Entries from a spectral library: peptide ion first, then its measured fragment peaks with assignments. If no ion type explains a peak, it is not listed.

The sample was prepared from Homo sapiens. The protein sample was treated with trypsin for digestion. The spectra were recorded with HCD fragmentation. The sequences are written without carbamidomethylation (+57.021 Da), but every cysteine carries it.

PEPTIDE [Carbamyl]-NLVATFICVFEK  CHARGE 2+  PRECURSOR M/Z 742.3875
120.081 4 imm(F)
129.103 3 y1-H2O
130.061 3 a1
130.087 3 y1-NH3
147.113 6 y1
158.056 73 b1
232.112 3 internal CV-CO
243.145 20 a2
249.124 3 internal TF
258.145 4 y2-H2O
260.106 4 internal CV
271.140 100 b2
276.156 4 y2
342.213 6 a3
353.183 4 b3-NH3
370.209 43 b3
407.175 3 internal CVF
423.223 20 y3
441.245 10 b4
522.297 10 y4
524.283 10 b5-H2O
536.217 3 internal CVFE
542.294 3 b5
671.349 7 b6-H2O
682.323 24 y5
795.409 22 y6
942.474 18 y7
1043.523 28 y8
1096.554 10 y9-H2O
1114.562 52 y9
1213.630 17 y10
Posterior probability: 99%

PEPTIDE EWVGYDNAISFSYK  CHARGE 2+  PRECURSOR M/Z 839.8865
120.081 10 imm(F)
129.102 16 y1-H2O
136.076 25 imm(Y)
147.112 10 y1
159.092 9 imm(W)
288.134 72 a2
298.119 45 b2-H2O
310.174 7 y2
316.129 57 b2
454.207 11 b4-H2O
544.280 12 y4
631.308 49 y5
744.387 23 y6
815.423 8 y7
929.473 16 y8
1044.503 41 y9
1207.571 24 y10
1264.585 100 y11
1363.650 52 y12
Posterior probability: 99%